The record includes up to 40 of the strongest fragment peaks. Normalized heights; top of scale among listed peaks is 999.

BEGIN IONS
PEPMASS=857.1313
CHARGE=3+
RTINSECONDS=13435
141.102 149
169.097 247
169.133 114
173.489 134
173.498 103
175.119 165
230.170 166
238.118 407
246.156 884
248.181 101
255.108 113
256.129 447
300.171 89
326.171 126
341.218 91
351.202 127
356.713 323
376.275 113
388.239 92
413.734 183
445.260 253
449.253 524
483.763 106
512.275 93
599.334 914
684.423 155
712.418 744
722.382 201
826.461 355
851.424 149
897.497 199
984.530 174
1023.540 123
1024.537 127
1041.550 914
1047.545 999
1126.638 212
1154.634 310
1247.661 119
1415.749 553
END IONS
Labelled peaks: y1 (175.12), y2 (246.16), y6 (722.38), y7 (851.42), y9 (1047.55), y11 (1247.66), y13 (1415.75), b2 (388.24), b3 (445.26), b5 (599.33), b6 (712.42), b7 (826.46), b8 (897.50), b9 (984.53), b10 (1041.55), b11 (1154.63), b10-H2O (1023.54), a6 (684.42), a11 (1126.64), PA-CO internal (141.10), PA internal (169.10), PAS-H2O internal (238.12), PAS internal (256.13), PVE internal (326.17), cleaved tag (230.17), b10-H2O M+1 (1024.54)
Top candidate: (+229.16)-ASGPGLNASGIPASLPVEFTIDAR (prob. 0.99)
Intensity explained: 81% | Backbone bonds with an ion: 15 of 23 | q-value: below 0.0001 | Observed mass: 2568.372 Da

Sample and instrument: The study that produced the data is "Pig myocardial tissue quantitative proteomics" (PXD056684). This one is from Sus scrofa domesticus. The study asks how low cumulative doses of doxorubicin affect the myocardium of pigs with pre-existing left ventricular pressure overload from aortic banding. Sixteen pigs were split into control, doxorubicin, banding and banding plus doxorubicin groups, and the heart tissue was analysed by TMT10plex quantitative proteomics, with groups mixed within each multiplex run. For digestion, trypsin was used. The instrument in this experiment was Orbitrap Fusion; ions were fragmented by HCD.